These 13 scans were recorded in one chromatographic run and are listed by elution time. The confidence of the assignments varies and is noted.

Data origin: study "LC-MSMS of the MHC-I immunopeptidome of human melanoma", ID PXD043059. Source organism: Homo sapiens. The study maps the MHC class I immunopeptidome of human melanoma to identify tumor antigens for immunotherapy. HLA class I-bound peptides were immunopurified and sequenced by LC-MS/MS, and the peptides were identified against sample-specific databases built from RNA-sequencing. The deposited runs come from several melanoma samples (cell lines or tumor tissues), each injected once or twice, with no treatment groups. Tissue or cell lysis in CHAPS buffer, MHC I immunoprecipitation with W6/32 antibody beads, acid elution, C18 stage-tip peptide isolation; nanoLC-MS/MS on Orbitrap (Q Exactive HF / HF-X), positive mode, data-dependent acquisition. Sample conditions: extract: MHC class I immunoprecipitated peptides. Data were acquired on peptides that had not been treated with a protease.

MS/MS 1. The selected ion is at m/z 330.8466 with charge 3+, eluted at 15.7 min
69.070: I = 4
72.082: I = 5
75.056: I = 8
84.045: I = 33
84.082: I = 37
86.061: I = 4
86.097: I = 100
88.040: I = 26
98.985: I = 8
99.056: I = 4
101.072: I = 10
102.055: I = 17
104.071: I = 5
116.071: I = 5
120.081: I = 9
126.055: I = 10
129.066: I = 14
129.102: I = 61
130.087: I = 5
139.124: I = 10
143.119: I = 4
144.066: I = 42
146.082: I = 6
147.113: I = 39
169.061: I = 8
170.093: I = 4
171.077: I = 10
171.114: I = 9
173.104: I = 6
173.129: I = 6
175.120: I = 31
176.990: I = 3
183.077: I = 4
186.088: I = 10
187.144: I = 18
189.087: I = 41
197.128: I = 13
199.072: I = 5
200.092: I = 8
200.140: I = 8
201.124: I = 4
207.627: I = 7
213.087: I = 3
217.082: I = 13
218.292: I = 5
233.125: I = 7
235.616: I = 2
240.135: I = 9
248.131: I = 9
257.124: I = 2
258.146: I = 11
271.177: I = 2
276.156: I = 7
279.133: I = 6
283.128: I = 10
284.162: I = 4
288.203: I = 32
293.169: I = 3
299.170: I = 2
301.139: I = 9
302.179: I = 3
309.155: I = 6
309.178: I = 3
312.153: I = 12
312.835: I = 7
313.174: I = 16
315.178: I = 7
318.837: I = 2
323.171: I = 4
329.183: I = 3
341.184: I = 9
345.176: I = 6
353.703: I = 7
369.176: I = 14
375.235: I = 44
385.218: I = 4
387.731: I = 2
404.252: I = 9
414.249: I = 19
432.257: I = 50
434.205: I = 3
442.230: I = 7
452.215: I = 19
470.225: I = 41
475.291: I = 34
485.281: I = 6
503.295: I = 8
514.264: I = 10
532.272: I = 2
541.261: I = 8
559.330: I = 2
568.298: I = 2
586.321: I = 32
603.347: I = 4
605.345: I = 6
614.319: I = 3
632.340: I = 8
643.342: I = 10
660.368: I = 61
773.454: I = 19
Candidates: unknown

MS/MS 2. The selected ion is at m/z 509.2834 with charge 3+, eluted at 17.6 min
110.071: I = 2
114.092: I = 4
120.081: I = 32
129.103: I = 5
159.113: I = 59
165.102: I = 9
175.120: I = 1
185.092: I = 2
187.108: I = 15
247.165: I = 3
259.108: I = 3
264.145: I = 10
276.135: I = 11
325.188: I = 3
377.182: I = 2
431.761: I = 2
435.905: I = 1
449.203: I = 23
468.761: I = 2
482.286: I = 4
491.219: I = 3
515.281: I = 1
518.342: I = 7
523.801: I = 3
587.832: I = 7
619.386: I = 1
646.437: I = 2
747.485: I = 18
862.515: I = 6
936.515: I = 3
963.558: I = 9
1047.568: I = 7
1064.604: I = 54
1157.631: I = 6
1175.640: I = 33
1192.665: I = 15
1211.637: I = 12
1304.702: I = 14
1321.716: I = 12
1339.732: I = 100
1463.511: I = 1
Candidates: no reliable match

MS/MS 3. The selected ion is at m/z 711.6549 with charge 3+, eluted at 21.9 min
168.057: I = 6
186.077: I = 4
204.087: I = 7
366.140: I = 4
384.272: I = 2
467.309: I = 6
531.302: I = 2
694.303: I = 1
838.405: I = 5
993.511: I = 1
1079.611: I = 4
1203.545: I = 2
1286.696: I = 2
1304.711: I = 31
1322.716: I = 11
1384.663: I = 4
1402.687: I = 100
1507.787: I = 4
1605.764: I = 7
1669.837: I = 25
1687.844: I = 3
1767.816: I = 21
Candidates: no confident match

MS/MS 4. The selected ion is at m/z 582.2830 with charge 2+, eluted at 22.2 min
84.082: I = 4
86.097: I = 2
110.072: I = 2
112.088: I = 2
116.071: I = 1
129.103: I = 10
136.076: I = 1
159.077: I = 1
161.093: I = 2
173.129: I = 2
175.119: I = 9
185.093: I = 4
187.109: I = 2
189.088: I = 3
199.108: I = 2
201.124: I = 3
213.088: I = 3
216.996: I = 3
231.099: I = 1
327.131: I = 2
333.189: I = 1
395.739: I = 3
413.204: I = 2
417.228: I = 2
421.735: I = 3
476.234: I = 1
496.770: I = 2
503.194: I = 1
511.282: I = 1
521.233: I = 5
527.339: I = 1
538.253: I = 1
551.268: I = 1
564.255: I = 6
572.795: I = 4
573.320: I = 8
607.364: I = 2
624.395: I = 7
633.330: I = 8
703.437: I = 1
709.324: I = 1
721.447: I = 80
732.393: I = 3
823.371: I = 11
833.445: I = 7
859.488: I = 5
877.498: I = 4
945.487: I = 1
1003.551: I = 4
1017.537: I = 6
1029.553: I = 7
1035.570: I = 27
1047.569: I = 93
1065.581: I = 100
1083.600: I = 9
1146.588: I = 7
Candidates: unknown

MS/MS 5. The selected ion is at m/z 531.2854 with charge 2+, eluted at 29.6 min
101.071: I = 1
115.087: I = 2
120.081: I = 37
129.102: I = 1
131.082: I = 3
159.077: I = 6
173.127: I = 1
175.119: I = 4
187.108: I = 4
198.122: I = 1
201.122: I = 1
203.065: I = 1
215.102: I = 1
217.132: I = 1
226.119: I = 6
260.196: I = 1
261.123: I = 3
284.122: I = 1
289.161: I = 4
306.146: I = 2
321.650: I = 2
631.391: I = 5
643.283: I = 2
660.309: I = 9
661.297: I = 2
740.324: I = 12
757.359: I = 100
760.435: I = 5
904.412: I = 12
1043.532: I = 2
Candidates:
#1 DSVESQLKR (prob. 75%)
#2 none of these (prob. 25%)
Assignments: {"101.071": "imm(Q)", "175.119": "y1", "203.065": "b2", "284.122": "b3-H2O", "631.391": "y5", "760.435": "y6"}

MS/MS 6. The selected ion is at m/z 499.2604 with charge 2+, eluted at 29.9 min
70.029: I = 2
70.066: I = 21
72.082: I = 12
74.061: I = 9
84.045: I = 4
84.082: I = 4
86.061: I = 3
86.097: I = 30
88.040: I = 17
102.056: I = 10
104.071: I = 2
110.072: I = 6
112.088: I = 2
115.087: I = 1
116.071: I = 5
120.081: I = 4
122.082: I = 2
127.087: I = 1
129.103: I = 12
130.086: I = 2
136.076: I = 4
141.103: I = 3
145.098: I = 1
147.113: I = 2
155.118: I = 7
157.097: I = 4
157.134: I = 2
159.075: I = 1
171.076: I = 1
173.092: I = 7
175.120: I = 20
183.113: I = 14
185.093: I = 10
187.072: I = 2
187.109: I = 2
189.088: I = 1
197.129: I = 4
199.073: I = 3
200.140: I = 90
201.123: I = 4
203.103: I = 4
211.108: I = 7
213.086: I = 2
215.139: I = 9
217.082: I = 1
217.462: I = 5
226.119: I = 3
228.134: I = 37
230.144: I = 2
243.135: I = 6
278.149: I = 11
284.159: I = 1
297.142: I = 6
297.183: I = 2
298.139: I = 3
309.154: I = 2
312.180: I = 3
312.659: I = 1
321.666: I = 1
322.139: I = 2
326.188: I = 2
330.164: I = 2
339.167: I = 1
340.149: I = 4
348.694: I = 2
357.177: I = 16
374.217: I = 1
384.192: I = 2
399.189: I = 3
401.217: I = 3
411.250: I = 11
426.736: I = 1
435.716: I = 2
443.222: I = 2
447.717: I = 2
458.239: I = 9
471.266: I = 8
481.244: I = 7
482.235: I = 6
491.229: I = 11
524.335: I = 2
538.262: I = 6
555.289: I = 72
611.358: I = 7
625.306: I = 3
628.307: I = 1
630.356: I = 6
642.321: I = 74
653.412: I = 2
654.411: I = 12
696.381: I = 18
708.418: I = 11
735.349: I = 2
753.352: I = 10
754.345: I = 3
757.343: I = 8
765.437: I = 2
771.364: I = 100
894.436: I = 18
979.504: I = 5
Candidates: unassigned

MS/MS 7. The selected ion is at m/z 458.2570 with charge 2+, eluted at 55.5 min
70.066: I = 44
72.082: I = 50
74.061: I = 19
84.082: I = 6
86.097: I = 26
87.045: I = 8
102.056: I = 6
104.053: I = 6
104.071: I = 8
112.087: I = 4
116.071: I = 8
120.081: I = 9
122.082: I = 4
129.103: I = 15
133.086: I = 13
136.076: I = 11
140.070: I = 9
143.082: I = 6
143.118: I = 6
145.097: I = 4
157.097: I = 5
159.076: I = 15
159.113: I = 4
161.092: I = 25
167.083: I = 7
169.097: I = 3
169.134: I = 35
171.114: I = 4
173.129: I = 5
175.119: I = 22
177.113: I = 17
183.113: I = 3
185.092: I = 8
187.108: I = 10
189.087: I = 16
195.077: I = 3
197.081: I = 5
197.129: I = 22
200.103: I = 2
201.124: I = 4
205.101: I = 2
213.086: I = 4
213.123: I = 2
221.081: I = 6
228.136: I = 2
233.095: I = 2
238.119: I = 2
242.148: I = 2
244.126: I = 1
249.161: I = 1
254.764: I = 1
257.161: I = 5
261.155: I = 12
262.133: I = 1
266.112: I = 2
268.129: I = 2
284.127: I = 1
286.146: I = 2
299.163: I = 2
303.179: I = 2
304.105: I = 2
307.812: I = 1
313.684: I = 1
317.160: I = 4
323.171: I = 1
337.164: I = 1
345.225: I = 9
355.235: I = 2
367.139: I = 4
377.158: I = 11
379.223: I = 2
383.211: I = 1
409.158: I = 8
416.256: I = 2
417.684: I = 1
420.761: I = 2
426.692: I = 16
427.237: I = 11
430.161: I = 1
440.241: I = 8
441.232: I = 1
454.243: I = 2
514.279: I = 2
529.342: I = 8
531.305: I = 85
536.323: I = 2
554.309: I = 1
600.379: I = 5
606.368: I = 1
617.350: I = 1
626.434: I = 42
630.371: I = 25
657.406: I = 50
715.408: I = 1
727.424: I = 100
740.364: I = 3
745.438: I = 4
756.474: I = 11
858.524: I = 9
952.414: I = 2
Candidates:
#1 TSPVWAVR (prob. 80%)
#2 none of these (prob. 20%)
Assignments: {"70.066": "imm(P)", "72.082": "imm(V)", "74.061": "a1", "112.087": "imm(R-NH3)", "143.118": "int(AV-CO)", "157.097": "int(SP-CO)", "161.092": "a2", "167.083": "int(SP-H2O)", "169.134": "int(PV-CO)", "171.114": "int(AV)", "175.119": "y1", "185.092": "int(SP)", "189.087": "b2", "197.129": "int(PV)", "257.161": "y2-NH3", "268.129": "b3-H2O", "345.225": "y3", "383.211": "int(PVW)", "454.243": "int(PVWA)", "514.279": "y4-NH3", "531.305": "y4", "630.371": "y5", "727.424": "y6"}

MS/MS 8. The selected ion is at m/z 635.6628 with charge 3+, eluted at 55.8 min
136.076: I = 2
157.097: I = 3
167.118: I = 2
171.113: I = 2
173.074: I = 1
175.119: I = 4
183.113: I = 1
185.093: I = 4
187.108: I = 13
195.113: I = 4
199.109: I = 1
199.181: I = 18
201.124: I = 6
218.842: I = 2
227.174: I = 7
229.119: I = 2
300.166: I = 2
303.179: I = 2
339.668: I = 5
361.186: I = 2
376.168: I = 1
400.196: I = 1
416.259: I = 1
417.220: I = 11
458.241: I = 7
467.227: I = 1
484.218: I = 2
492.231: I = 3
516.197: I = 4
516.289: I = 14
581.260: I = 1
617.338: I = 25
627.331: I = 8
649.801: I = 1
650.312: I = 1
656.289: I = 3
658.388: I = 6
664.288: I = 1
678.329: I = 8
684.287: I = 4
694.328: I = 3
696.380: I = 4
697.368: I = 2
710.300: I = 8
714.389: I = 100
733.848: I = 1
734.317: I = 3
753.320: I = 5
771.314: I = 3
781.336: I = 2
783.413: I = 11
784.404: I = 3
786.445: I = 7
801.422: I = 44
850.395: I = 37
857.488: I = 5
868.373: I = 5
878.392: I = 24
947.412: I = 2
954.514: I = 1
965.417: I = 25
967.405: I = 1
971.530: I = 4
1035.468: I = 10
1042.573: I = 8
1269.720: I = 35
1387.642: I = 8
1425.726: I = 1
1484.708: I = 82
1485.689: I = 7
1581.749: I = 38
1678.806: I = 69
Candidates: not identified

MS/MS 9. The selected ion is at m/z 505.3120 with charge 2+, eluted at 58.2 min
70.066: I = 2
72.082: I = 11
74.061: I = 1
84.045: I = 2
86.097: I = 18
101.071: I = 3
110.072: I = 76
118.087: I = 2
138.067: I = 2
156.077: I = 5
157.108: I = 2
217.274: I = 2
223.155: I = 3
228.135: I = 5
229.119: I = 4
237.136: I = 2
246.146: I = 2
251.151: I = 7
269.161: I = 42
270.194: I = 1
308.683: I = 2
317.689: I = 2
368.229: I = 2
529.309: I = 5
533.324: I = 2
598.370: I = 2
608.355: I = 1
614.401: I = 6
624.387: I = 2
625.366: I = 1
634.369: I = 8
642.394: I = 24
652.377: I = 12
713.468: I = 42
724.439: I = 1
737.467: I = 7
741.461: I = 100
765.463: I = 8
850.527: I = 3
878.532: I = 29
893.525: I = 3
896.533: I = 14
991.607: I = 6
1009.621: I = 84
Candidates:
#1 RLASTLVHL (prob. 80%)
#2 none of these (prob. 20%)
Assignments: {"72.082": "imm(V)", "74.061": "imm(T)", "86.097": "imm(L/I)", "110.072": "imm(H)", "237.136": "int(VH)", "251.151": "y2-H2O", "269.161": "y2", "270.194": "b2", "368.229": "y3", "529.309": "b5", "614.401": "a6", "624.387": "b6-H2O", "625.366": "b6-NH3", "642.394": "b6", "713.468": "a7", "724.439": "b7-NH3", "741.461": "b7", "850.527": "a8", "878.532": "b8", "1009.621": "precursor"}

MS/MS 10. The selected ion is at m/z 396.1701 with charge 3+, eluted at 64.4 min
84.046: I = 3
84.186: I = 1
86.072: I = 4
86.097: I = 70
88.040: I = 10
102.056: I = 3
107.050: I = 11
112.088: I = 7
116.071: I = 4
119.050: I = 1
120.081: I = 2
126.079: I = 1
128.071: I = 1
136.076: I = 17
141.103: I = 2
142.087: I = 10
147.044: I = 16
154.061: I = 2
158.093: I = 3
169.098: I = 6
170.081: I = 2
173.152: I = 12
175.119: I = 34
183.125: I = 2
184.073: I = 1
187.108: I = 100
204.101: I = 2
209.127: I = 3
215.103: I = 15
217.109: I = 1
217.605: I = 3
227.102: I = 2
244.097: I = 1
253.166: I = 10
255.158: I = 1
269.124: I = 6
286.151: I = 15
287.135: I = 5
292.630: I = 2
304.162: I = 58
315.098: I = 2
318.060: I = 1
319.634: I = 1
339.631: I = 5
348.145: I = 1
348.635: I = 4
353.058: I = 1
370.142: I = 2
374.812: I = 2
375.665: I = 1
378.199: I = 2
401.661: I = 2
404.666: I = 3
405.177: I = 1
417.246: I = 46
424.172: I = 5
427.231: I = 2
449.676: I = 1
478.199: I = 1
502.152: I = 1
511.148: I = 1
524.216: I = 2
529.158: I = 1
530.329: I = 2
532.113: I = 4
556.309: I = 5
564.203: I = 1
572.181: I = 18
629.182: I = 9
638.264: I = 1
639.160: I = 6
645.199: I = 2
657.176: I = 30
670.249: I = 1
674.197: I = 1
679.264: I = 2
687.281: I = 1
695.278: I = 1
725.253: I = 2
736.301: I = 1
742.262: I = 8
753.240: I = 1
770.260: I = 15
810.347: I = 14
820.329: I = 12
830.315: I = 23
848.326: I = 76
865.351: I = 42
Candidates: not identified

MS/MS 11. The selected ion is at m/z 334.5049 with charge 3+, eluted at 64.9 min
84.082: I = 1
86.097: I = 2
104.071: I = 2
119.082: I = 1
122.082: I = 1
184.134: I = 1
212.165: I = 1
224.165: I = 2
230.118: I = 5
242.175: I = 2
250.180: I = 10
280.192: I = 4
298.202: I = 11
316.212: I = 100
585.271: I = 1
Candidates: unknown

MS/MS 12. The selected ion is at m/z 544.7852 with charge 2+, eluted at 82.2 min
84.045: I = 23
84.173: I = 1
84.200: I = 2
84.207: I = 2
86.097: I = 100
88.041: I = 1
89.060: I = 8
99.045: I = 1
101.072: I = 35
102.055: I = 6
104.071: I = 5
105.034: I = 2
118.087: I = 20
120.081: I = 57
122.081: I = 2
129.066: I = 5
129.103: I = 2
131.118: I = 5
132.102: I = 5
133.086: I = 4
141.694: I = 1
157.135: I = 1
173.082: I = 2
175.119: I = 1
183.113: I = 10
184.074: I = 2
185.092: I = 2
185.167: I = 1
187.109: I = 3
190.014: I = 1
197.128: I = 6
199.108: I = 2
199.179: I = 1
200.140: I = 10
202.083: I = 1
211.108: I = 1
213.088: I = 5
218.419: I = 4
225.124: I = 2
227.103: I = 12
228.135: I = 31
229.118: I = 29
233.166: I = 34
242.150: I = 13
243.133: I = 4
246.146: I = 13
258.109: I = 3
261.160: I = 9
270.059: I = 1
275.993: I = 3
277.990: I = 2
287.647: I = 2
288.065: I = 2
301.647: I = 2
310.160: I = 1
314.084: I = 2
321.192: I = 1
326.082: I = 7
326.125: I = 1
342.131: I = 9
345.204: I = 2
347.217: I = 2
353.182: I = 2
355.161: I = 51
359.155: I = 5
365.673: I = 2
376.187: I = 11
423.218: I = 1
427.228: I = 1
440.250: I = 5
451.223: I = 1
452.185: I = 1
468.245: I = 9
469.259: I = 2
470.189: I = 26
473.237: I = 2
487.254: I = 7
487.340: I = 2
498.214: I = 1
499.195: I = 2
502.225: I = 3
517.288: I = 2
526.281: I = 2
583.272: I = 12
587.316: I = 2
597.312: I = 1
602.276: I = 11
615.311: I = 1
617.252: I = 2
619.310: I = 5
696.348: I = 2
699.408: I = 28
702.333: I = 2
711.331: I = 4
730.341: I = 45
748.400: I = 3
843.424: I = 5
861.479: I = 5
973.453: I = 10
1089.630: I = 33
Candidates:
#1 FIDPEQIQV (prob. 90%)
Assignments: {"84.045": "imm(E-H2O)", "86.097": "imm(L/I)", "88.041": "imm(D)", "101.072": "imm(Q)", "102.055": "imm(E)", "118.087": "y1", "120.081": "imm(F)", "185.092": "int(DP-CO)", "199.108": "int(PE-CO)", "213.088": "int(DP)", "227.103": "int(PE)", "228.135": "y2-H2O", "229.118": "y2-NH3", "233.166": "a2", "242.150": "int(QI)", "246.146": "y2", "258.109": "int(EQ)", "261.160": "b2", "342.131": "int(DPE)", "355.161": "int(PEQ)", "376.187": "b3", "468.245": "int(PEQI)", "470.189": "int(DPEQ)", "473.237": "b4", "602.276": "b5", "696.348": "y6-NH3", "730.341": "b6", "843.424": "b7"}

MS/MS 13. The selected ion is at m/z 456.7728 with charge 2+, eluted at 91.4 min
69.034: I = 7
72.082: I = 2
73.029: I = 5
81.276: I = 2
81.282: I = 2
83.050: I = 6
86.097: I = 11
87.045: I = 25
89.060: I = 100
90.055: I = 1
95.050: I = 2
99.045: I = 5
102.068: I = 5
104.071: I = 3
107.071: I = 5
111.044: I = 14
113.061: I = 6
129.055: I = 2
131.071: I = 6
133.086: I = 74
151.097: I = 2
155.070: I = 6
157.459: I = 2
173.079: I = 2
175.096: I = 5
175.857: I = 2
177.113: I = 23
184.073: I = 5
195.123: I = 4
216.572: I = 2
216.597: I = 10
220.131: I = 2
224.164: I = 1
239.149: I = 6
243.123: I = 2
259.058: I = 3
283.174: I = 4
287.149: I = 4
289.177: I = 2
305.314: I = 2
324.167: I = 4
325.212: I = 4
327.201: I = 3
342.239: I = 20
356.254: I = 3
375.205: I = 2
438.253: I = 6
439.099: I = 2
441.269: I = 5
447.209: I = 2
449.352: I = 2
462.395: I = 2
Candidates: no confident match